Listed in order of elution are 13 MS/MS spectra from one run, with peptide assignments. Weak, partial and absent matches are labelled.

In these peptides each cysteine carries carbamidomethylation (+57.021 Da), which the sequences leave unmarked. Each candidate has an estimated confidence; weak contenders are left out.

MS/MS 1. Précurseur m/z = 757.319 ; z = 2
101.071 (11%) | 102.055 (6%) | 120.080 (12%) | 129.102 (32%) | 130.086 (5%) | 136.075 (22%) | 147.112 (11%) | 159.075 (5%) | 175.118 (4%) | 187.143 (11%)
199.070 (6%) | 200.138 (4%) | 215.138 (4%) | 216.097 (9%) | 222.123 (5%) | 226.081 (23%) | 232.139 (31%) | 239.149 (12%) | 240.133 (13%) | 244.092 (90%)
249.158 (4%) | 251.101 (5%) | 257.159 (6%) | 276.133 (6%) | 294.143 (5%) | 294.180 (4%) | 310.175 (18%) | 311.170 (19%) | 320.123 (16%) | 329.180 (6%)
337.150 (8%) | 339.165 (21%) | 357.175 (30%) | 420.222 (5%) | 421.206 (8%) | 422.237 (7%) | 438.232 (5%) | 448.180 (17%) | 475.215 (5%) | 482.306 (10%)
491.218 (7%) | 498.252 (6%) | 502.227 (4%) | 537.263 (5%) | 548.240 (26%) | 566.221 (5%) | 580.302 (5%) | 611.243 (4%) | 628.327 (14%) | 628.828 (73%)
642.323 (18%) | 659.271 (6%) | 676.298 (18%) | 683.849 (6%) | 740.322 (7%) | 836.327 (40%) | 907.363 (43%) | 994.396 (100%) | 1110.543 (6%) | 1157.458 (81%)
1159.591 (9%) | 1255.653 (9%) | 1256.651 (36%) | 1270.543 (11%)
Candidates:
1. ENIYSACQGGSDGR (prob. 99%)
Calculated monoisotopic mass: 1512.6263 Da
Fragment ions: y1 = 175.118, y2 = 232.139, y5 = 491.218, y6 = 548.240, y7 = 676.298, y8 = 836.327, y9 = 907.363, y10 = 994.396, y11 = 1157.458, y12 = 1270.543, b2 = 244.092, b3 = 357.175, y7-NH3 = 659.271, b2-H2O = 226.081, b3-H2O = 339.165, b4-H2O = 502.227, a1 = 102.055, a2 = 216.097, a3 = 329.180, internal-SA = 159.075, internal-YS = 251.101, Imm-Q = 101.071, Imm-Y = 136.075

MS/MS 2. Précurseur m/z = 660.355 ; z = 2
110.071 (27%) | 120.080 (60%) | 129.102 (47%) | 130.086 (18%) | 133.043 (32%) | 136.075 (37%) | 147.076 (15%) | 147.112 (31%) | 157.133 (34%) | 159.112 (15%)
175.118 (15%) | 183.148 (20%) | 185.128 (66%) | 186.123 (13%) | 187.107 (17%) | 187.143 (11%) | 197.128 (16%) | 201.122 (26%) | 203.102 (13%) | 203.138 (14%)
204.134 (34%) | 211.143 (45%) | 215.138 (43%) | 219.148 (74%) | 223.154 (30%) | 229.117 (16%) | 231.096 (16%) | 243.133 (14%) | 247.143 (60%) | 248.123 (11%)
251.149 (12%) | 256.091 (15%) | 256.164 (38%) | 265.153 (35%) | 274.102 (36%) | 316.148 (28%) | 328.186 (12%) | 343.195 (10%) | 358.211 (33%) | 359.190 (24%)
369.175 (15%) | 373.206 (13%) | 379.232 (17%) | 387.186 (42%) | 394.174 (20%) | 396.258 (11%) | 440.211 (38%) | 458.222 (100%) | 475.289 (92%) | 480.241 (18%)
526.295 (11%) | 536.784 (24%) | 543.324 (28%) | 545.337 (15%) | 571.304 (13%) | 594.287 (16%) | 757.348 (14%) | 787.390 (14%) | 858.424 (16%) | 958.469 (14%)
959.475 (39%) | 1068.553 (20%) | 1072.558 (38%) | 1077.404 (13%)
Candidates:
1. FVITASHCVVGK selected as M+2 (prob. 55%)
Fragment ions: y1 = 147.112, y2 = 204.134, y9 = 958.469, b2 = 247.143, y1-H2O = 129.102, y1-NH3 = 130.086, y2-H2O = 186.123, y2-NH3 = 187.107, a2 = 219.148, Imm-H = 110.071, Imm-F = 120.080, Imm-C(cam) = 133.043, y9 iso1 = 959.475

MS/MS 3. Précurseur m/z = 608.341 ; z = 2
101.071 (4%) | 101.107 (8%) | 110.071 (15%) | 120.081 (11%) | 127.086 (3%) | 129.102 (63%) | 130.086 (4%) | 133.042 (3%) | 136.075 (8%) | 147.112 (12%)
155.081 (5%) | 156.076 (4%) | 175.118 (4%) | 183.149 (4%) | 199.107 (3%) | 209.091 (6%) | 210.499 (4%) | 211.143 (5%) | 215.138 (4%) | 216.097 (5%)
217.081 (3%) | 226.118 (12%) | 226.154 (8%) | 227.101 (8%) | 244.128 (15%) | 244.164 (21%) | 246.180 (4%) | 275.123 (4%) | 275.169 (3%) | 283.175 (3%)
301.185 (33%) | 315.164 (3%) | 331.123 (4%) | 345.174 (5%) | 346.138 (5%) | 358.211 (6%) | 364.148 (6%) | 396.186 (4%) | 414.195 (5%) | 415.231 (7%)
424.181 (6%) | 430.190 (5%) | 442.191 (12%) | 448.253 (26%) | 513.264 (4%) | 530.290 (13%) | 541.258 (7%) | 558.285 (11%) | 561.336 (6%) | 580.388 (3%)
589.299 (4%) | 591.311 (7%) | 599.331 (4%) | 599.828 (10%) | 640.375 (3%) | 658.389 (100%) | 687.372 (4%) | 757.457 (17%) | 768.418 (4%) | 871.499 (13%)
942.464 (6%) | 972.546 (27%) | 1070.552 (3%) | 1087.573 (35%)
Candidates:
1. KATDFVVPGPGK (prob. 45%)
2. KDLEGLTNVAR (prob. 15%)
The evidence is split between these peptides.
Fragment ions for the first candidate: y1 = 147.112, y4 = 358.211, y11 = 1087.573, b3 = 301.185, y1-H2O = 129.102, y1-NH3 = 130.086, y11-NH3 = 1070.552, b3-H2O = 283.175, a1 = 101.107, prec-H2O²⁺ = 599.331, prec-NH3²⁺ = 599.828, Imm-F = 120.081

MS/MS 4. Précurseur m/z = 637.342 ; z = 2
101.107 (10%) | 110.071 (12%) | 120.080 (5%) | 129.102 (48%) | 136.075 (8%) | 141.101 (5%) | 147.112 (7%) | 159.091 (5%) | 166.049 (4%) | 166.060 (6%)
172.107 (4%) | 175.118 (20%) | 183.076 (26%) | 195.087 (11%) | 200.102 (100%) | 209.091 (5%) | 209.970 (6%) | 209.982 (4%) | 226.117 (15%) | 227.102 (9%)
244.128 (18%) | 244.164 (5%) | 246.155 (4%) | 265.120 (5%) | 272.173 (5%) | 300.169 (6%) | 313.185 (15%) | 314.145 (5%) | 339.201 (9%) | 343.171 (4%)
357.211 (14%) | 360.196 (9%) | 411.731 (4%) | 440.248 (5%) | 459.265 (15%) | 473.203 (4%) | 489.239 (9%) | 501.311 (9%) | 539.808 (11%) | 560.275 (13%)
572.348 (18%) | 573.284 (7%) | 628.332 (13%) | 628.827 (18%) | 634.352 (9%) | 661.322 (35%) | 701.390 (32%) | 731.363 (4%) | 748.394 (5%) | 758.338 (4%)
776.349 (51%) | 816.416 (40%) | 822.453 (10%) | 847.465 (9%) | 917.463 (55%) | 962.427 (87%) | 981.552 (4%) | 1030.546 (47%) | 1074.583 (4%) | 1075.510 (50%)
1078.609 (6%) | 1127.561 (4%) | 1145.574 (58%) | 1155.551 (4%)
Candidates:
1. KDLTDEIVNAR (prob. 99%)
Calculated monoisotopic mass: 1272.6674 Da
Fragment ions: y1 = 175.118, y2 = 246.155, y3 = 360.196, y4 = 459.265, y5 = 572.348, y6 = 701.390, y7 = 816.416, y8 = 917.463, y9 = 1030.546, y10 = 1145.574, b2 = 244.128, b3 = 357.211, b5 = 573.284, y3-NH3 = 343.171, y10-H2O = 1127.561, b2-H2O = 226.117, b2-NH3 = 227.102, b3-H2O = 339.201, b4-H2O = 440.248, a1 = 101.107, prec-H2O²⁺ = 628.332, prec-NH3²⁺ = 628.827

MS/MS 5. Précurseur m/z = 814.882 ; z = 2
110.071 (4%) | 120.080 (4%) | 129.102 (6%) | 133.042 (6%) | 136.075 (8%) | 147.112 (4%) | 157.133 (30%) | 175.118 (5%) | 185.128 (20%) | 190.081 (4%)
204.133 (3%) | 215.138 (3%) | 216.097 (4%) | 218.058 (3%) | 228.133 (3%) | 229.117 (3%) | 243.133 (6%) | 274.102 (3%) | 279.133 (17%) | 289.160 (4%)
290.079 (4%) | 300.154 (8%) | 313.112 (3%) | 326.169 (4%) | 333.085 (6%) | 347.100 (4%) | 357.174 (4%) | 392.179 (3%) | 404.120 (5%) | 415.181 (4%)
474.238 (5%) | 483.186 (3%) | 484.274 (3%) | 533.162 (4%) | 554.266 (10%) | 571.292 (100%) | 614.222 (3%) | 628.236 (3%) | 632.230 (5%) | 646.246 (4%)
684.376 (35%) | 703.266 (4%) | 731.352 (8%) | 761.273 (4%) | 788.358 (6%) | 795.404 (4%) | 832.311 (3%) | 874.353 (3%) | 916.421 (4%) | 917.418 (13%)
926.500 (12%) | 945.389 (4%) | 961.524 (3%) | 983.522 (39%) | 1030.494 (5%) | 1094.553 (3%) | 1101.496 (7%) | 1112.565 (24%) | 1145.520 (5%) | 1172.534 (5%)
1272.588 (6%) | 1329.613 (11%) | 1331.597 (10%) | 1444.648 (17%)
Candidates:
1. AIDGCEGLELPGQNR (prob. 90%)
Calculated monoisotopic mass: 1627.7624 Da
Fragment ions: y1 = 175.118, y2 = 289.160, y4 = 474.238, y5 = 571.292, y6 = 684.376, y8 = 926.500, y9 = 983.522, y10 = 1112.565, y11 = 1272.588, y12 = 1329.613, y13 = 1444.648, b2 = 185.128, b3 = 300.154, b4 = 357.174, b6 = 646.246, b7 = 703.266, b9 = 945.389, y5-NH3 = 554.266, y7-H2O = 795.404, y10-H2O = 1094.553, b6-H2O = 628.236, a2 = 157.133, internal-LE-CO = 215.138, internal-GC = 218.058, internal-ID = 229.117, internal-LE = 243.133, internal-CE = 290.079, internal-DGC = 333.085, internal-GCE = 347.100, internal-GCEG = 404.120, Imm-C(cam) = 133.042

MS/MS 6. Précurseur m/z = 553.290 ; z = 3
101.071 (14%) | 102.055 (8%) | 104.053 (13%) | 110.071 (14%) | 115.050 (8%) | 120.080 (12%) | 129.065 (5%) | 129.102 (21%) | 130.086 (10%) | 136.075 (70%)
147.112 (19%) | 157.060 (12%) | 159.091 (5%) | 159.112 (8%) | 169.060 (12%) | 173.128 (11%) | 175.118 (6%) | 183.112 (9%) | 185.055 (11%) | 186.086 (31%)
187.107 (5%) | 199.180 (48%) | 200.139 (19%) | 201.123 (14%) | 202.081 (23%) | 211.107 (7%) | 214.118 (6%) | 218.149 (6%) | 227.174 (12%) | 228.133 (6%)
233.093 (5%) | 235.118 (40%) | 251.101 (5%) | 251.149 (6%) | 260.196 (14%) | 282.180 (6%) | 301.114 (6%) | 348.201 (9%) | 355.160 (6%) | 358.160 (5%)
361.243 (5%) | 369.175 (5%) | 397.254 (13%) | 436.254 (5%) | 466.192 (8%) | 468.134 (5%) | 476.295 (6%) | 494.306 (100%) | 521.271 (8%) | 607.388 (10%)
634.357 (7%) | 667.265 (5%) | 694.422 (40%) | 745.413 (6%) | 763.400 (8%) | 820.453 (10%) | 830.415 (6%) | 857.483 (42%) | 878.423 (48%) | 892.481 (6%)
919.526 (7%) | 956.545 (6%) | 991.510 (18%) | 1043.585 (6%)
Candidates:
1. SNQGDLSVYSIPHLK (prob. 99%)
Calculated monoisotopic mass: 1656.8471 Da
Fragment ions: y1 = 147.112, y2 = 260.196, y3 = 397.254, y4 = 494.306, y5 = 607.388, y6 = 694.422, y7 = 857.483, y8 = 956.545, y9 = 1043.585, b2 = 202.081, y1-H2O = 129.102, y1-NH3 = 130.086, y4-H2O = 476.295, b2-NH3 = 185.055, internal-SV-CO = 159.112, internal-LS-CO = 173.128, internal-LS-H2O = 183.112, internal-QG = 186.086, internal-SV = 187.107, internal-LS = 201.123, internal-YS-H2O = 233.093, internal-PH = 235.118, internal-YS = 251.101, internal-HL = 251.149, internal-QGD = 301.114, internal-IPH = 348.201, Imm-Q = 101.071, Imm-H = 110.071, Imm-Y = 136.075

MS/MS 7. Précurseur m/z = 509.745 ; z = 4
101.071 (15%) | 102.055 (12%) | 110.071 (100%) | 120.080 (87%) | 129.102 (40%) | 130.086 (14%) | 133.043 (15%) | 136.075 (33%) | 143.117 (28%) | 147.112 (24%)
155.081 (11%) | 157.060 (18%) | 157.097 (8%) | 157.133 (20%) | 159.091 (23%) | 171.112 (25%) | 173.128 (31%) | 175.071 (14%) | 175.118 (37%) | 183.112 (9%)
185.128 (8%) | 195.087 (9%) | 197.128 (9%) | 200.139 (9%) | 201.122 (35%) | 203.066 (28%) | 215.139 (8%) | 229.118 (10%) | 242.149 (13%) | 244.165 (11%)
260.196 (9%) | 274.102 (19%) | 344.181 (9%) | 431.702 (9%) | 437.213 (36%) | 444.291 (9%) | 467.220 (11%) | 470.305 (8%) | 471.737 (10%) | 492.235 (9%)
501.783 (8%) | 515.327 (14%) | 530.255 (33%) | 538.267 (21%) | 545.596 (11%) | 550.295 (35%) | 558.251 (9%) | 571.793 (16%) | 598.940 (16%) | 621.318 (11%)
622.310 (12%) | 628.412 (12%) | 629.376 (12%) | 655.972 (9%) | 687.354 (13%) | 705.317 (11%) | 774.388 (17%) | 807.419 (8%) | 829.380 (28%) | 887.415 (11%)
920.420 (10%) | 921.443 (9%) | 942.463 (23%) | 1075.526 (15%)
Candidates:
1. AGLCHDLGHGPFSHLFDR (prob. 99%)
Calculated monoisotopic mass: 2034.9483 Da
Fragment ions: y1 = 175.118, y3 = 437.213, y4 = 550.295, y5 = 687.354, y5²⁺ = 344.181, y6 = 774.388, y9 = 1075.526, y9²⁺ = 538.267, y14³⁺ = 545.596, y15³⁺ = 598.940, b3 = 242.149, b11²⁺ = 558.251, a2 = 101.071, Imm-H = 110.071, Imm-F = 120.080, Imm-C(cam) = 133.043

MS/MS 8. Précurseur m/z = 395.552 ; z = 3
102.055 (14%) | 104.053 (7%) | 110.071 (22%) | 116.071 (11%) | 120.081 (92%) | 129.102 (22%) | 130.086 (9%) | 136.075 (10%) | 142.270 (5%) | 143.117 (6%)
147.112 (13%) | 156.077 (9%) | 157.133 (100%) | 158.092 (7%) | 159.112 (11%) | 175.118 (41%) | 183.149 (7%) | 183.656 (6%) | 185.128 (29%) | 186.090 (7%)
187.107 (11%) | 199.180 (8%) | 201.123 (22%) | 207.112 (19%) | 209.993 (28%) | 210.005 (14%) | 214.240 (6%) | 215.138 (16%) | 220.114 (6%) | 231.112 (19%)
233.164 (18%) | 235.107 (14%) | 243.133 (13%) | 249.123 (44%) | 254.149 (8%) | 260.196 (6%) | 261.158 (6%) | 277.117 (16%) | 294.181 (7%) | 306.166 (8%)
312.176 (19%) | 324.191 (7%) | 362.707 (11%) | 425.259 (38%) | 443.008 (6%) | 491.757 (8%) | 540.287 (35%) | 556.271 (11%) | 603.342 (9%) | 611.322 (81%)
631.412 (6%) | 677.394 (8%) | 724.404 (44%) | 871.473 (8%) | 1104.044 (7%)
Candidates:
1. ALEFLADLHR (prob. 99%)
Calculated monoisotopic mass: 1183.6350 Da
Fragment ions: y1 = 175.118, y2 = 312.176, y3 = 425.259, y4 = 540.287, y5 = 611.322, y5²⁺ = 306.166, y6 = 724.404, y6²⁺ = 362.707, y7 = 871.473, b2 = 185.128, y1-NH3 = 158.092, y8-H2O²⁺ = 491.757, a2 = 157.133, internal-LE-CO = 215.138, internal-FL-CO = 233.164, internal-LE = 243.133, internal-EF-CO = 249.123, internal-FL = 261.158, internal-EF = 277.117, Imm-E = 102.055, Imm-H = 110.071, Imm-F = 120.081

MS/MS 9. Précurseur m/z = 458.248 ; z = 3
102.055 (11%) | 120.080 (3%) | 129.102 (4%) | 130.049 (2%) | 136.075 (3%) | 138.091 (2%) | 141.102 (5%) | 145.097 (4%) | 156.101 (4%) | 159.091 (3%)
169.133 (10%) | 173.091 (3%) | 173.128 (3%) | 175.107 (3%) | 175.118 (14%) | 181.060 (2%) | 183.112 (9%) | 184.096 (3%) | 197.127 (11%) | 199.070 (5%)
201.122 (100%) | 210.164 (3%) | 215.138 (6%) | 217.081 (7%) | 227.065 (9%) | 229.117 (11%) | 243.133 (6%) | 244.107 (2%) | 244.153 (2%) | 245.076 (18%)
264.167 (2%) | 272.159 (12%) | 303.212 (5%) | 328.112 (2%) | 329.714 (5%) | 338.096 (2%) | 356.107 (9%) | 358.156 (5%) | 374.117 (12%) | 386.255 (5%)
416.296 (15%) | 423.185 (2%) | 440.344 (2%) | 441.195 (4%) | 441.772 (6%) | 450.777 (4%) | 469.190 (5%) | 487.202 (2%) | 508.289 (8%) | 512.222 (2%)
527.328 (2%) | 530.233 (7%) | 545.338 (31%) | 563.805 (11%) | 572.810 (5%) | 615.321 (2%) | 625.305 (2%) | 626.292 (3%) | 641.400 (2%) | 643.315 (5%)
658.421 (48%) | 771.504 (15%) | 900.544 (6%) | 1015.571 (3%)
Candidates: unidentified

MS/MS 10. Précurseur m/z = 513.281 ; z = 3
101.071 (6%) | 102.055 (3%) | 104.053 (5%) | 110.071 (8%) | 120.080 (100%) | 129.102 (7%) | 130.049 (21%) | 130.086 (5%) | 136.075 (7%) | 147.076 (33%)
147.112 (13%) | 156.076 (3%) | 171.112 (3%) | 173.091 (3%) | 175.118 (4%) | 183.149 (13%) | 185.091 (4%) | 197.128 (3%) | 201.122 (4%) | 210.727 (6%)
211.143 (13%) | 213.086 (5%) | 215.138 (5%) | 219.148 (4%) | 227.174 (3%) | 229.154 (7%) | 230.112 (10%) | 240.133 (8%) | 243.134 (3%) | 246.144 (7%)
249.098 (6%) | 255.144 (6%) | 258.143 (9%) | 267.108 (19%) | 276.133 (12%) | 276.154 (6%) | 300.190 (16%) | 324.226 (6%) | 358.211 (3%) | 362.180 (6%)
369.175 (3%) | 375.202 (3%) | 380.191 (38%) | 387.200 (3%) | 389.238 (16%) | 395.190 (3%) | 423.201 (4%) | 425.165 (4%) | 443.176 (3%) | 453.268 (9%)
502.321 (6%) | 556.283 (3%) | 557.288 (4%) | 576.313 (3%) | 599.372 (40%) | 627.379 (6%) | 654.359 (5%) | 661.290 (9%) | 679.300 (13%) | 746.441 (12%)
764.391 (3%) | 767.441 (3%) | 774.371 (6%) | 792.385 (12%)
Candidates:
1. EHIPDSLFPILEK (prob. 99%)
Calculated monoisotopic mass: 1536.8188 Da
Fragment ions: y1 = 147.112, y2 = 276.154, y3 = 389.238, y4 = 502.321, y5 = 599.372, y5²⁺ = 300.190, y6 = 746.441, b2 = 267.108, b3 = 380.191, b6 = 679.300, b7 = 792.385, y1-H2O = 129.102, y1-NH3 = 130.086, y2-H2O = 258.143, b2-H2O = 249.098, b3-H2O = 362.180, b6-H2O = 661.290, b7-H2O = 774.371, a1 = 102.055, a7 = 764.391, internal-IP-CO = 183.149, internal-PD-CO = 185.091, internal-SL = 201.122, internal-IP = 211.143, internal-PD = 213.086, internal-LE-CO = 215.138, internal-IL = 227.174, internal-LE = 243.134, internal-PIL = 324.226, internal-LFP = 358.211, internal-PILE = 453.268, Imm-H = 110.071, Imm-F = 120.080

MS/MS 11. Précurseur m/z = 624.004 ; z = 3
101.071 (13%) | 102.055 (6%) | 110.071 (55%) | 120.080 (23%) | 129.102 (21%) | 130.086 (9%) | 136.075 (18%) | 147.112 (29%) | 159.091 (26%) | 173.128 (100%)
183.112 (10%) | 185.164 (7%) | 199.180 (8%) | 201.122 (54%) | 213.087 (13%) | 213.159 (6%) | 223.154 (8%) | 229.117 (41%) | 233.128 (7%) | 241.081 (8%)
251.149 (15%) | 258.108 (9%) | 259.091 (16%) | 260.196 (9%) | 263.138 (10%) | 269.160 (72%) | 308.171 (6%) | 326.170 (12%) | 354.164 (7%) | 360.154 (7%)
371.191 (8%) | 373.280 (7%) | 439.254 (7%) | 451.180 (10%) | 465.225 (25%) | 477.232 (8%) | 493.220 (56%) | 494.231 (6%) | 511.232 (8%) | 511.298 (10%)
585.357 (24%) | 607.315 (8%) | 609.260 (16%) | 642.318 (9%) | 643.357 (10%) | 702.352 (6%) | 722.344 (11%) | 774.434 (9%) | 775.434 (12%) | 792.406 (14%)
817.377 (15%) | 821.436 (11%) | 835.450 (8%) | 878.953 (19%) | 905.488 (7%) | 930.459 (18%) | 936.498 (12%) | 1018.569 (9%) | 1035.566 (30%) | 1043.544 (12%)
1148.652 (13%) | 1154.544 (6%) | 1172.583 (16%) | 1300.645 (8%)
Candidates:
1. IDADGLHIVTSYPDLIK (prob. 99%)
Calculated monoisotopic mass: 1868.9884 Da
Fragment ions: y1 = 147.112, y2 = 260.196, y3 = 373.280, y5 = 585.357, y7 = 835.450, y8 = 936.498, y9 = 1035.566, y10 = 1148.652, y11²⁺ = 643.357, y15²⁺ = 821.436, y16²⁺ = 878.953, b2 = 229.117, b7 = 722.344, y1-H2O = 129.102, y1-NH3 = 130.086, a2 = 201.122, internal-GLH = 308.171, internal-PDL = 326.170, internal-PDLI = 439.254, Imm-H = 110.071, Imm-Y = 136.075

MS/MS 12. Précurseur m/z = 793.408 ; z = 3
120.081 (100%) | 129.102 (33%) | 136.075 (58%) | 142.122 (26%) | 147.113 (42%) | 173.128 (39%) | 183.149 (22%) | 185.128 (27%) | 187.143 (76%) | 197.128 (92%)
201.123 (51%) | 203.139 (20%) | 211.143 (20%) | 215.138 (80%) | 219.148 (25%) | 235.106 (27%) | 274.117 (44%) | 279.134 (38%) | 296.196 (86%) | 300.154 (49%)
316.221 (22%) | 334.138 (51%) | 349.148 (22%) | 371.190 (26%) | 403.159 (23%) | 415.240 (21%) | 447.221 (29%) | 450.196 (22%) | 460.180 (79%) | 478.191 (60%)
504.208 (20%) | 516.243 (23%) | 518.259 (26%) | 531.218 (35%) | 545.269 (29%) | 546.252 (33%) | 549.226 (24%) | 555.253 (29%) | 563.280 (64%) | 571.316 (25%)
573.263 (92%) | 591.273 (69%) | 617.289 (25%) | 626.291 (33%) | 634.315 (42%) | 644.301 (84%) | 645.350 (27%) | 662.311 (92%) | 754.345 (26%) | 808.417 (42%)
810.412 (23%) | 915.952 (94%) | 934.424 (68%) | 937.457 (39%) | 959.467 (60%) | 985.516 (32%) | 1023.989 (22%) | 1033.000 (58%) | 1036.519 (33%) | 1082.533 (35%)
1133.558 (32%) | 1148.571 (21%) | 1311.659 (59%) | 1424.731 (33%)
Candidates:
1. ITVFSPDGHLFQVEYAQEAVK (prob. 99%)
Calculated monoisotopic mass: 2377.1954 Da
Fragment ions: y1 = 147.113, y7 = 808.417, y8 = 937.457, y9 = 1036.519, y11 = 1311.659, y12 = 1424.731, y16²⁺ = 915.952, y17²⁺ = 959.467, y18²⁺ = 1033.000, y19²⁺ = 1082.533, b2 = 215.138, b6 = 645.350, y1-H2O = 129.102, y18-H2O²⁺ = 1023.989, b2-H2O = 197.128, b3-H2O = 296.196, a2 = 187.143, internal-EAV = 300.154, Imm-F = 120.081, Imm-Y = 136.075

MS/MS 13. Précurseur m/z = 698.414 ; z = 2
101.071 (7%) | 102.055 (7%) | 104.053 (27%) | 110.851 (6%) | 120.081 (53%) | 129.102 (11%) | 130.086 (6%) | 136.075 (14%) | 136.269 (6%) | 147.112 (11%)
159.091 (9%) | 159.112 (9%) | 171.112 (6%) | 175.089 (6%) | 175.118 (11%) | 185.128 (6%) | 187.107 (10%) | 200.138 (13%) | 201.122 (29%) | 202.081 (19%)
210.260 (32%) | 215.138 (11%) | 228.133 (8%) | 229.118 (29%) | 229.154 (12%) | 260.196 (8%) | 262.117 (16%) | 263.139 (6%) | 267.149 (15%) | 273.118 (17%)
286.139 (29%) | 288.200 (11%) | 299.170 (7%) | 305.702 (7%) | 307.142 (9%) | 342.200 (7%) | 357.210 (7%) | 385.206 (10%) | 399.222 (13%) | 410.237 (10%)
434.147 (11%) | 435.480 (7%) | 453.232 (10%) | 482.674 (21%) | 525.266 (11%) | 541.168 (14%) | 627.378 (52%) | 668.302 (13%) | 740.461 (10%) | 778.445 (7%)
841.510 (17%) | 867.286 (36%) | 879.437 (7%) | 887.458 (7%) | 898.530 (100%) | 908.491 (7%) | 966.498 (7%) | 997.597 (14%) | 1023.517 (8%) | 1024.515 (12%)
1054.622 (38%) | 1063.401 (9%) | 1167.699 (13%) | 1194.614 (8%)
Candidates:
1. IDLGVGTIPLEIR (prob. 99%)
Calculated monoisotopic mass: 1394.8133 Da
Fragment ions: y1 = 175.118, y2 = 288.200, y5 = 627.378, y6 = 740.461, y7 = 841.510, y8 = 898.530, y9 = 997.597, y10 = 1054.622, y11 = 1167.699, b2 = 229.118, b3 = 342.200, b4 = 399.222, a2 = 201.122, internal-DLG = 286.139, internal-DLGV = 385.206, Imm-E = 102.055

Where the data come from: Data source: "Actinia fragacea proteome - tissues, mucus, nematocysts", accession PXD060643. The sample was sourced from Actinia fragacea. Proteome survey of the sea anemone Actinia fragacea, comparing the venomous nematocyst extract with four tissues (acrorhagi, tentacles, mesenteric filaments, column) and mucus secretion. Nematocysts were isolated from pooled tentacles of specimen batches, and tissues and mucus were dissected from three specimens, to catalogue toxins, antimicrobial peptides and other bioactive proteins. Conditions of this sample: extract: SDT buffer protein extract, trypsin digest. The sample was digested using trypsin. Spectrometer: Q Exactive HF.